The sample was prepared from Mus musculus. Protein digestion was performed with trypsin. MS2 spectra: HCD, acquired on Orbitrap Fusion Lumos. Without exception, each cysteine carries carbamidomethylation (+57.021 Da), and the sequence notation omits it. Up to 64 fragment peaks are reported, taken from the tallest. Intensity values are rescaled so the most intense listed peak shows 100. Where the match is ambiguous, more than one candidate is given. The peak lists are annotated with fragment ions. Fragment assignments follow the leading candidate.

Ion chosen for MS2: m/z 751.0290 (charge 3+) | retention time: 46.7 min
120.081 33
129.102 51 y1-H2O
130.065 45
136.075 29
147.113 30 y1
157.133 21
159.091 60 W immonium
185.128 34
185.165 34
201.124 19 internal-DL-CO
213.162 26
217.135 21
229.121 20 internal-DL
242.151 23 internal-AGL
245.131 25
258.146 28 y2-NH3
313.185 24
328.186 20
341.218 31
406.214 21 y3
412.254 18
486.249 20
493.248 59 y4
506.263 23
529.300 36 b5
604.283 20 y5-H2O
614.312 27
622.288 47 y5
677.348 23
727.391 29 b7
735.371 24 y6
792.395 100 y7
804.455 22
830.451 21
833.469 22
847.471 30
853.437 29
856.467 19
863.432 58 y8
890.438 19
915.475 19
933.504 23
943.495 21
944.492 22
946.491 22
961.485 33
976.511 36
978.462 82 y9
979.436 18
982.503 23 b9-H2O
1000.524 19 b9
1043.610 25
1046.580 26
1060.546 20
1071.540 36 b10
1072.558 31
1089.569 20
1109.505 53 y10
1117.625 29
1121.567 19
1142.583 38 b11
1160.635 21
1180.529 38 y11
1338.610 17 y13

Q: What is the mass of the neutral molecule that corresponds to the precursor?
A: The value is 2250.065 Da, the product of (m/z − 1.00728) and 3.

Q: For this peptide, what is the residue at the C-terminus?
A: That is lysine (K).

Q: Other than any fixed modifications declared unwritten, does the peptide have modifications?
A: No.

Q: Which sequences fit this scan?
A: AKTDLPTWSAAMDAGLESMQK
Confidence: secure, 99%